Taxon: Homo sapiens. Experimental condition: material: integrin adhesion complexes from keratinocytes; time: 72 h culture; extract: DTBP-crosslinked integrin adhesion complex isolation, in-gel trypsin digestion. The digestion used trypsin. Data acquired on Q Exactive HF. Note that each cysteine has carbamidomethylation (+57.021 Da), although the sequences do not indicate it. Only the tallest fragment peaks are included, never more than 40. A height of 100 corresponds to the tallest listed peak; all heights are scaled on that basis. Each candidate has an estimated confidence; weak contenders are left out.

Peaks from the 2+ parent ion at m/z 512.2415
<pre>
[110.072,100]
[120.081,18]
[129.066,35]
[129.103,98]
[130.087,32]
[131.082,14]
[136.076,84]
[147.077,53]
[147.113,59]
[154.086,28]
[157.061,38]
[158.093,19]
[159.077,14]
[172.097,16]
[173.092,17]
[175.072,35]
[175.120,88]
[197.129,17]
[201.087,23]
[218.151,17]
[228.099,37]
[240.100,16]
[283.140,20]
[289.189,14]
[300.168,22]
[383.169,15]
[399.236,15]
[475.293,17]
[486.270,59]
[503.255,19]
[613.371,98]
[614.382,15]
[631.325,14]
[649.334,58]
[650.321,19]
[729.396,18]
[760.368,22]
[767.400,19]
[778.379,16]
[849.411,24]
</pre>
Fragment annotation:
147.113	y1+
300.168	y2+
399.236	y3+
486.270	y4+
649.334	y5+
778.379	y6+
849.411	y7+
175.072	b2+
129.103	y1-H2O+
130.087	y1-NH3+
283.140	y2-NH3+
631.325	y5-H2O+
760.368	y6-H2O+
157.061	b2-H2O+
228.099	b3-H2O+
147.077	a2+
131.082	int(SA-CO)
159.077	int(SA)
173.092	int(AE-CO)
201.087	int(AE)
110.072	imm H
136.076	imm Y
Suggested sequence: SSAEYSVH[Oxidation]K
Assignment confidence: 0.90
Mods: oxidation on H8
Precursor error: +1.5 ppm
Bonds covered: 7 of 8
Precursor neutral mass: 1022.468 Da
Stretches of unproven order: none